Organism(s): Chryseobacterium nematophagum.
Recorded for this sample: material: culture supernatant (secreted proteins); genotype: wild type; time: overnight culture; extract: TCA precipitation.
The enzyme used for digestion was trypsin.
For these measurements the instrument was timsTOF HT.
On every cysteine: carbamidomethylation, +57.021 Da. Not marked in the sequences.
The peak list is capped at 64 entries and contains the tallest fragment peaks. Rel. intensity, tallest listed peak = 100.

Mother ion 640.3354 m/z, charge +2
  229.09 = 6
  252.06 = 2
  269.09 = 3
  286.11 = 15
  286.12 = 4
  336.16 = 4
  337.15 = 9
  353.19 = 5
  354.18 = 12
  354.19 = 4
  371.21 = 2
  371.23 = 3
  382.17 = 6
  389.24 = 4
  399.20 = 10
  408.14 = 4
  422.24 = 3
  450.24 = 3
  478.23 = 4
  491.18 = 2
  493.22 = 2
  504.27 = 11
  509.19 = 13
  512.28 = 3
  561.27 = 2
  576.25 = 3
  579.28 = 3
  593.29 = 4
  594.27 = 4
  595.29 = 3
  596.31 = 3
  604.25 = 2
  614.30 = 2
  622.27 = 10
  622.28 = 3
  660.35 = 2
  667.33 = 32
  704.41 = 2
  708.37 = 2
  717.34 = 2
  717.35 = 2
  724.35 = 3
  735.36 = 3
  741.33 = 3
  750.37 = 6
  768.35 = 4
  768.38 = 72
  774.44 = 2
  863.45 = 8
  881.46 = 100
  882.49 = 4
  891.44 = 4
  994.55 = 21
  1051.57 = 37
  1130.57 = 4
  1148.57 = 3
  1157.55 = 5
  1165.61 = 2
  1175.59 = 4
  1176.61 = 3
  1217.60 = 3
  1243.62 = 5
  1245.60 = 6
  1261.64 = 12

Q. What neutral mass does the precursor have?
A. First m/z − 1.00728, then × 2: 1278.656 Da.

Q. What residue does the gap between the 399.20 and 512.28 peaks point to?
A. The spacing of 113.08 matches leucine or isoleucine (L/I), whose residue mass is 113.08.

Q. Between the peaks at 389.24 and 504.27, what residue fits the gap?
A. Measured gap 115.03 versus residue mass 115.03: a match to aspartate (D).

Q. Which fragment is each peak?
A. 389.24 = y3+ +EIK, 504.27 = y4+ +D, 667.33 = y5+ +Y, 768.38 = y6+ +T, 881.46 = y7+ +L, 994.55 = y8+ +L, 1051.57 = y9+ +G, 1165.61 = y10+ +N, 229.09 = b2+ +NN, 286.11 = b3+ +G, 399.20 = b4+ +L, 512.28 = b5+ +L, 371.23 = y3-H2O+, 750.37 = y6-H2O+, 863.45 = y7-H2O+, 1148.57 = y10-NH3+, 269.09 = b3-NH3+, 382.17 = b4-NH3+, 408.14 = int(YDE), 509.19 = int(TYDE)

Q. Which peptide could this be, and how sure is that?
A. NNGLLTYDEIK (0.99)

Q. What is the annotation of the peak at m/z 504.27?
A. m/z 504.27 is y4+: the last 4 residues (DEIK), charge 1+.